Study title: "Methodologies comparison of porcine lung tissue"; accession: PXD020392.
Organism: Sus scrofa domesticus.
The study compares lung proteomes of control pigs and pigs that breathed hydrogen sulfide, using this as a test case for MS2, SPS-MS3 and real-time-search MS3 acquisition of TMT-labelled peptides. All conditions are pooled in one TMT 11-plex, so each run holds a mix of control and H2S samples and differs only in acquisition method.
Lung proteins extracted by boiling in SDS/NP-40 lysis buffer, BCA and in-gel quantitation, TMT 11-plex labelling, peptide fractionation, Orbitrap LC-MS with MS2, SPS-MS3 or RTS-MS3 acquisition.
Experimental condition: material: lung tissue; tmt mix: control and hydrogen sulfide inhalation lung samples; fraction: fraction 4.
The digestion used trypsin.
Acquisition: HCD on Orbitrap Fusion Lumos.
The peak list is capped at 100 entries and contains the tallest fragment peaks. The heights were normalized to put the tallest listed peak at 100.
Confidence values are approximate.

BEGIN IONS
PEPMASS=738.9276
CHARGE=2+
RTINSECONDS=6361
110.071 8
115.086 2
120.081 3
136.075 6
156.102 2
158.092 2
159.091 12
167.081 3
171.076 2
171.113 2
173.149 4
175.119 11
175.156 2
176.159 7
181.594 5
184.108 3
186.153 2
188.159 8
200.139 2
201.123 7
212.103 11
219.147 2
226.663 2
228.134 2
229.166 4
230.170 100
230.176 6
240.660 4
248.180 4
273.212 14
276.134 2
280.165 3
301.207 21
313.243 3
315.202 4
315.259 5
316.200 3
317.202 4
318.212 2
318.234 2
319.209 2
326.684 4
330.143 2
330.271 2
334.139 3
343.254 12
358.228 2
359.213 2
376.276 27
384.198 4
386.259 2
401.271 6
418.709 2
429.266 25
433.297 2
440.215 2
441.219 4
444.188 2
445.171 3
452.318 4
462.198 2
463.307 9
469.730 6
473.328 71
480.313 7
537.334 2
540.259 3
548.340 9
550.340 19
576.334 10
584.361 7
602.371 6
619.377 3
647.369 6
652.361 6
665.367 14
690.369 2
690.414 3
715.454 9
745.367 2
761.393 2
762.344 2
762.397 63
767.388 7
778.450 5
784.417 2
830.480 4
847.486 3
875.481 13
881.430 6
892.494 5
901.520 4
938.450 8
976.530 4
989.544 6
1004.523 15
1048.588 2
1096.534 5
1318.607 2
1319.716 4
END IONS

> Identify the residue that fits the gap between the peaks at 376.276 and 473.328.
It works out to 97.052, which fits proline (P) (residue mass 97.053).

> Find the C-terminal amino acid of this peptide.
K (lysine).

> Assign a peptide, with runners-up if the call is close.
(tmt)-AQFADIEPK(tmt)
Confidence: very high, 99%
Could also be: n/a

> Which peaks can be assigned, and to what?
230.170 → tag ion
473.328 → y2
762.397 → b5
376.276 → y1
429.266 → b2
301.207 → b1
1004.523 → b7
273.212 → a1
875.481 → b6
576.334 → b3
548.340 → a3
715.454 → y4
584.361 → y3-18
602.371 → y3
401.271 → a2
647.369 → b4
830.480 → y5
976.530 → a7
901.520 → y6
847.486 → a6
619.377 → a4
120.081 → imm(F)
334.139 → int. FAD
462.198 → int. QFAD
276.134 → int. QF
1048.588 → y7
358.228 → y4^2
745.367 → b5-17

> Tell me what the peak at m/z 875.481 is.
m/z 875.481 is labelled b6, which refers to the first 6 residues (AQFADI), charge 1+.

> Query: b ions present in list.
b1, b2, b3, b4, b5, b6 and b7.

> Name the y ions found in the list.
y1, y2, y3, y4, y5, y6 and y7.